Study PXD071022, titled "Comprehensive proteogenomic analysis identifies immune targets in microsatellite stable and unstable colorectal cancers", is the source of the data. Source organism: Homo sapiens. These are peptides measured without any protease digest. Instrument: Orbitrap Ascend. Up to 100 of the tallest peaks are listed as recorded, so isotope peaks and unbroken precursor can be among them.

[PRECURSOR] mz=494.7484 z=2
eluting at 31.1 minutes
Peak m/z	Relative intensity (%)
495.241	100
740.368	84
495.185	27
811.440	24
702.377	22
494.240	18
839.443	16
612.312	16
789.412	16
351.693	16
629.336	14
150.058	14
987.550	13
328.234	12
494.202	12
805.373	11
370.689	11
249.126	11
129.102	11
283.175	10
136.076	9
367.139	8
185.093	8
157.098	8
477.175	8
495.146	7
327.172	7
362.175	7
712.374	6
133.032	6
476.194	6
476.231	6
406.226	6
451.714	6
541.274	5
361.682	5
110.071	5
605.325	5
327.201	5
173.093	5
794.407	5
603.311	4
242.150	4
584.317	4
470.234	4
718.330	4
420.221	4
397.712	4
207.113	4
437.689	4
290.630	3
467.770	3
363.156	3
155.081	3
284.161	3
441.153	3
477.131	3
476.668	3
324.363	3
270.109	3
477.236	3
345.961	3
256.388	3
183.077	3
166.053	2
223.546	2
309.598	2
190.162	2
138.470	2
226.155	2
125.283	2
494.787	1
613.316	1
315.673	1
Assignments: {"150.06": "y1 +M", "249.13": "y2 +V", "185.09": "b2 +SP", "470.23": "b4 +ER", "541.27": "b5 +A", "612.31": "b6 +A", "740.37": "b7 +Q", "370.69": "b7^2", "839.44": "b8 +V", "420.22": "b8^2", "361.68": "b7-18^2", "362.18": "b7-17^2", "157.10": "a2", "584.32": "a6", "712.37": "a7", "811.44": "a8", "613.32": "b6+i"}
Candidate peptides:
  SPERAAQVM - confident, 99%
Monoisotopic mass: 987.4808 Da
Precursor mass error: +1.5 ppm
Matched intensity: 33%
Organism: Homo sapiens